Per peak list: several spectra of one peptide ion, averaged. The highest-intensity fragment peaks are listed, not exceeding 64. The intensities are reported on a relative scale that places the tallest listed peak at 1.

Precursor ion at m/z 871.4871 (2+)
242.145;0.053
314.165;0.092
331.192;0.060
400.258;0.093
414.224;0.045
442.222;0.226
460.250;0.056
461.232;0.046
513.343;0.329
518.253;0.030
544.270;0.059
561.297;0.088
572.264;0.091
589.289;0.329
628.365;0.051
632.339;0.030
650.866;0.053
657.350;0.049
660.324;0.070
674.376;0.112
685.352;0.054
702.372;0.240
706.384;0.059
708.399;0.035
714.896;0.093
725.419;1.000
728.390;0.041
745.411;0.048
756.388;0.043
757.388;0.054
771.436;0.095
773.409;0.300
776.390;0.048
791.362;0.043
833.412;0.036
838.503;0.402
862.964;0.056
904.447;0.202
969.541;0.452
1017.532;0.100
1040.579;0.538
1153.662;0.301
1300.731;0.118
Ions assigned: {"internal LQ": 242.145, "b3": 314.165, "y3": 400.258, "a4": 414.224, "b4": 442.222, "internal QFLA": 460.250, "y4": 513.343, "internal ELQF": 518.253, "a5": 561.297, "b5-NH3": 572.264, "b5": 589.289, "y5": 628.365, "y11++": 650.866, "a6": 674.376, "b6-NH3": 685.352, "b6": 702.372, "y12-NH3++": 706.384, "y6-NH3": 708.399, "y12++": 714.896, "y6": 725.419, "a7": 745.411, "b7-NH3": 756.388, "y13++": 771.436, "b7": 773.409, "y7": 838.503, "parent-NH3++": 862.964, "b8": 904.447, "y8": 969.541, "b9": 1017.532, "y9": 1040.579, "y10": 1153.662, "y11": 1300.731}
Plausible peptides:
#1 AELQFLAMLPDIRPK [secure]
Formula: C80H132N20O21S; Theoretical neutral mass: 1740.9597 Da; Residues whose order the peaks leave open: A1-E2, R13-K15

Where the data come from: The sample was taken from Zea mays. Precursors were fragmented using CID.